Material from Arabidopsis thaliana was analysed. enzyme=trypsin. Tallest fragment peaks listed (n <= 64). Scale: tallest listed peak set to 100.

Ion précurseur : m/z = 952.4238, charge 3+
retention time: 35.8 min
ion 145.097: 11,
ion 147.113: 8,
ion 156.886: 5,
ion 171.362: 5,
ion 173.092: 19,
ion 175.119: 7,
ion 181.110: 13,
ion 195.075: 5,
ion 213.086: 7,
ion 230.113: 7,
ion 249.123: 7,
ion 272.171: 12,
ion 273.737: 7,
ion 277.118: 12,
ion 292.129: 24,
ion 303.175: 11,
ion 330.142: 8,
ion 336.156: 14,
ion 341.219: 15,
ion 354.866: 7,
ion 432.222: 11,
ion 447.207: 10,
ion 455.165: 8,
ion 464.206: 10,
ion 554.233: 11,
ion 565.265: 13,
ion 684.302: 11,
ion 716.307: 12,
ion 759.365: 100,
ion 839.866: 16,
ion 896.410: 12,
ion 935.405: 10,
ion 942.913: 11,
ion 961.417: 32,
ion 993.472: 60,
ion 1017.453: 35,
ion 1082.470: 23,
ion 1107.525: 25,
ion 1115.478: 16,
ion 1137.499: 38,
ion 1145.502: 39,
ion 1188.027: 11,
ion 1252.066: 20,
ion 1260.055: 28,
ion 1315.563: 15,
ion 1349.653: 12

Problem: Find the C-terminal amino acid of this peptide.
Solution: It is arginine (R).

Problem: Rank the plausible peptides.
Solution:
1. TAYQTQELENFYMENPHPTEEQR	very strong

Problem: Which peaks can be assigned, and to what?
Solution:
145.097,a(2)
173.092,b(2)
175.119,y(1)
230.113,int(QT)
292.129,int(YQ)
303.175,y(2)
336.156,b(3)
432.222,y(3)
464.206,b(4)
565.265,b(5)
684.302,y(11)^2
759.365,y(6)
896.410,y(7)
993.472,y(8)
1017.453,y(16)^2
1107.525,y(9)
1137.499,y(18)-NH3^2
1188.027,y(19)-NH3^2
1252.066,y(20)-NH3^2

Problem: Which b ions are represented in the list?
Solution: b2, b3, b4 and b5.